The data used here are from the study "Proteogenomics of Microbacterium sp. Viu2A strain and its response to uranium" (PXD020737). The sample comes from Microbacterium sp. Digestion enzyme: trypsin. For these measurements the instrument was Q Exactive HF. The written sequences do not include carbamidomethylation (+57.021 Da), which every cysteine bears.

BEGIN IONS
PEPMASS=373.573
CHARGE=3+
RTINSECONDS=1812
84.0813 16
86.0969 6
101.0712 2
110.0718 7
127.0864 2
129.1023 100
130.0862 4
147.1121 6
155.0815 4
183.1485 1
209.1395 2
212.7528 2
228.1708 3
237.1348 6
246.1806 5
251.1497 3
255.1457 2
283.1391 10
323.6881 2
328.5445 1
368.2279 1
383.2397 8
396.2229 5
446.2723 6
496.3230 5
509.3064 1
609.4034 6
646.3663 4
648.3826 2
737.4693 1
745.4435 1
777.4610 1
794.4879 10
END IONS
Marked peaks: {"147.1121": "y1", "246.1806": "y2", "383.2397": "y3", "496.3230": "y4", "609.4034": "y5", "737.4693": "y6", "794.4879": "y7", "446.2723": "y8(2+)", "228.1708": "b2", "129.1023": "y1-H2O", "130.0862": "y1-NH3", "777.4610": "y7-NH3", "283.1391": "int(PGQ)", "396.2229": "int(PGQL)", "509.3064": "int(PGQLI)", "646.3663": "int(PGQLIH)", "84.0813": "imm. K-NH3", "86.0969": "imm. L/I", "101.0712": "imm. Q", "110.0718": "imm. H"}
Best match: VKPGQLIHVK
Conf.: 0.99
Modifications: none
Monoisotopic mass: 1117.6972 Da
Explained intensity: 88%
Measured neutral mass: 1117.697 Da
Order not shown by the fragments: V1-K2